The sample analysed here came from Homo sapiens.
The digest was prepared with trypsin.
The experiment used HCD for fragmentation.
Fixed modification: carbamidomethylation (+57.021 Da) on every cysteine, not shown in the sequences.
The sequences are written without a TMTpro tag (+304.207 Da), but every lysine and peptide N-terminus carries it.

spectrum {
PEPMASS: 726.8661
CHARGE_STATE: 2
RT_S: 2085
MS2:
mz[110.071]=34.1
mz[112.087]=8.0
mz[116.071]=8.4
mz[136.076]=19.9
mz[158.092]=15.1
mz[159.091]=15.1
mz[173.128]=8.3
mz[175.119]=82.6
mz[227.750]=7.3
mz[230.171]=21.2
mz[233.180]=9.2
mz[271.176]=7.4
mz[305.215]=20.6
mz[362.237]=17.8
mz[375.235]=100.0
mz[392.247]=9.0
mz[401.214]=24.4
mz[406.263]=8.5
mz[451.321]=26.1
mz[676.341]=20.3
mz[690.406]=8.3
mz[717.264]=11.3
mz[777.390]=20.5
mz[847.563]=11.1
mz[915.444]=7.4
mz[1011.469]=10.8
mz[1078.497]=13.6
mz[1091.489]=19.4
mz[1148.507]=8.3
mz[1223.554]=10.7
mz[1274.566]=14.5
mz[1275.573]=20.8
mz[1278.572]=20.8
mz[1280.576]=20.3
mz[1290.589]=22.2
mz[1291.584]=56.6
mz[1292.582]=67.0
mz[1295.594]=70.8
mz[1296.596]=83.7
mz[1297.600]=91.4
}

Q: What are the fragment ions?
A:
- y_1, 175.119
- y_3, 375.235
- y_9, 1091.489
- b_1, 362.237
- b_4, 676.341
- b_5, 777.390
- b_7, 1078.497
- y_1-NH3, 158.092
- y_2-NH3, 271.176
- int PGCTWD, 717.264
- imm R-NH3, 112.087
- imm W, 159.091
- intact tag, 305.215

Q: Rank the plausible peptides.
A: GPGCTWDSLR
Posterior probability: 0.99

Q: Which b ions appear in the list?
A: b1, b4, b5 and b7.

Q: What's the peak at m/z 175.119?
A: What appears at m/z 175.119 is y_1, namely the last residue (R), charge 1+.

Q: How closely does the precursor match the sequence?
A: Error +1.7 ppm vs. calculated m/z 726.8649.

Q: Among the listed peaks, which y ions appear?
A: y1, y3 and y9.